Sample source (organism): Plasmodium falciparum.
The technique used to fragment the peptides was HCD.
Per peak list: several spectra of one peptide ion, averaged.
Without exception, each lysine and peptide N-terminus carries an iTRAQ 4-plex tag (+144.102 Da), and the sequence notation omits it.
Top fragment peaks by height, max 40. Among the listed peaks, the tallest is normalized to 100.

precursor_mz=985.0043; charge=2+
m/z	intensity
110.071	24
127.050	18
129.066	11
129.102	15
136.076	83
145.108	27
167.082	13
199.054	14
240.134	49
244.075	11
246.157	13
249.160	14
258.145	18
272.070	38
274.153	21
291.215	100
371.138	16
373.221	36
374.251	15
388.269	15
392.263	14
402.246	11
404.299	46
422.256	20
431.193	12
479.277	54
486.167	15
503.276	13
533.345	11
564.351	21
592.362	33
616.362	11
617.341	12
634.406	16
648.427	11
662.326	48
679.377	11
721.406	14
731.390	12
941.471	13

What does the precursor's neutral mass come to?
In daltons, 1967.994, from (m/z − 1.00728) × 2.

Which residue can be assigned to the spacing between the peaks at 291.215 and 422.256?
Subtraction gives 131.041, which matches the residue mass of methionine (M) (131.040).

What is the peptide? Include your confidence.
EVPFADLSNMEIGMK
ID confidence: 0.99
Other contenders: none found

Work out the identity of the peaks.
291.215 [y(1)], 422.256 [y(2)], 479.277 [y(3)], 592.362 [y(4)], 721.406 [y(5)], 274.153 [b(1)], 373.221 [b(2)], 617.341 [b(4)], 246.157 [a(1)], 431.193 [internal PFAD], 145.108 [whole tag]